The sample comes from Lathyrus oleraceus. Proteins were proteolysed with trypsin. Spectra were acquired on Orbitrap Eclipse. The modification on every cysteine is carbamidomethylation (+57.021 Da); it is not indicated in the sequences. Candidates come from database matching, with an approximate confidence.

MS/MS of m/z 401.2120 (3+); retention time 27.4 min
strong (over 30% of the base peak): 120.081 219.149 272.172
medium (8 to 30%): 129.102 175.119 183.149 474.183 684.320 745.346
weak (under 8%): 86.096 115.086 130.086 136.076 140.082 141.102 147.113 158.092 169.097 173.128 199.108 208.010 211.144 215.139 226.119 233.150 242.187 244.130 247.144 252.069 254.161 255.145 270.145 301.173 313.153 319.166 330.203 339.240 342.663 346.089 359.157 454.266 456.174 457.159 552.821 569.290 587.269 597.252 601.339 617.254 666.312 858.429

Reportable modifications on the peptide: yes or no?
No reportable modification.

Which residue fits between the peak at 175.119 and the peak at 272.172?
The residue mass of proline (P) is 97.053, which matches the gap of 97.053.

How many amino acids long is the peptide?
Its length is 10 residues.

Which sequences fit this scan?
{"FVPIKDDDPR": 0.99}

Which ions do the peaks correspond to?
86.096  Imm-L/I
120.081  Imm-F
158.092  y1-NH3
175.119  y1
183.149  int. PI-CO
211.144  int. PI
219.149  a2
242.187  int. IK
244.130  int. KD
247.144  b2
254.161  y2-H2O
255.145  y2-NH3
272.172  y2
319.166  y8+++
339.240  int. PIK
346.089  int. DDD
359.157  int. KDD
454.266  int. PIKD
474.183  int. KDDD
569.290  int. PIKDD
617.254  y5
684.320  int. PIKDDD
745.346  y6
858.429  y7